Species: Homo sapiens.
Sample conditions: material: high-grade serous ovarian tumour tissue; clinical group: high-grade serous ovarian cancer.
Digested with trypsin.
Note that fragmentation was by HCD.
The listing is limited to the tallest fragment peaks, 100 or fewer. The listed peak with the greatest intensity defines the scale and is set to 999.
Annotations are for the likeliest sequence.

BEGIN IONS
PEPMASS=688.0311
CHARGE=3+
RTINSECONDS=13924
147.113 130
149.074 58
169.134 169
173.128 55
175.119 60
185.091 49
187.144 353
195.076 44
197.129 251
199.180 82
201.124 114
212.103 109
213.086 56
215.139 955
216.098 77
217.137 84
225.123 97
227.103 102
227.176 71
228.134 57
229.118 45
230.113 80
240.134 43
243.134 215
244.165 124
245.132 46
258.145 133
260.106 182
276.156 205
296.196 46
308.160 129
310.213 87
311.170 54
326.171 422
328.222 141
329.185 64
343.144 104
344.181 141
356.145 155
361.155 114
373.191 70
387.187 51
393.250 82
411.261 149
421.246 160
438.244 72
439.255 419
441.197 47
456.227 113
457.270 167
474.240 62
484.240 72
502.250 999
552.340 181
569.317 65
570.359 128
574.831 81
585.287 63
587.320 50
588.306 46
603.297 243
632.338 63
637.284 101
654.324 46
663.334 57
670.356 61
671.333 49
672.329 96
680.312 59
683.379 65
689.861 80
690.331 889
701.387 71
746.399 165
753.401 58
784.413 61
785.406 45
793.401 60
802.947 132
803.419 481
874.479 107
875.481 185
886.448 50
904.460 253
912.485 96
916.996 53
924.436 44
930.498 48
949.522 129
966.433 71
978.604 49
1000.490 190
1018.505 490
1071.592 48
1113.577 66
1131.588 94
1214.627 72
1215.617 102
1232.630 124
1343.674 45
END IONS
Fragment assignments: {"y1 +K": 147.113, "y2 +E": 276.156, "y4 +PE": 502.250, "y5 +T": 603.297, "y6 +S": 690.331, "y7 +L": 803.419, "y8 +T": 904.460, "y9 +N": 1018.505, "y10 +L": 1131.588, "y11 +T": 1232.630, "b2 +EI": 243.134, "b3 +T": 344.181, "b4 +L": 457.270, "b6 +LM": 701.387, "b8 +QT": 930.498, "y2-H2O": 258.145, "y3-H2O": 387.187, "y4-H2O": 484.240, "y5-H2O": 585.287, "y7-H2O": 785.406, "y8-H2O": 886.448, "y9-H2O": 1000.490, "y10-H2O": 1113.577, "y11-H2O": 1214.627, "y11-NH3": 1215.617, "y12-NH3": 1343.674, "b2-H2O": 225.123, "b3-H2O": 326.171, "b4-H2O": 439.255, "b5-H2O": 552.340, "b6-H2O": 683.379, "b8-H2O": 912.485, "a2": 215.139, "internal-LS-CO": 173.128, "internal-LL-CO": 199.180, "internal-LS": 201.124, "internal-QT-H2O": 212.103, "internal-NT": 216.098, "internal-LM-CO": 217.137, "internal-PE": 227.103, "internal-LL": 227.176, "internal-LN": 228.134, "internal-QT": 230.113, "internal-LM": 245.132, "internal-MQ": 260.106, "internal-ITL-H2O": 310.213, "internal-ITL": 328.222, "internal-MQT-H2O": 343.144, "internal-PEE": 356.145, "internal-MQT": 361.155, "internal-LMQ": 373.191, "internal-LMQT": 474.240}
Peptide: EITLLMQTLNTLSTPEEK at M+1
Conf.: fairly confident, 90%
Chemical formula: C89H153N21O32S; Matched intensity: 69%; Bond coverage: 14 of 17; Species: Homo sapiens; Measured neutral mass: 2061.071 Da (M+1 peak); Residues whose order the peaks leave open: E1-I2, L5-M6, P15-E16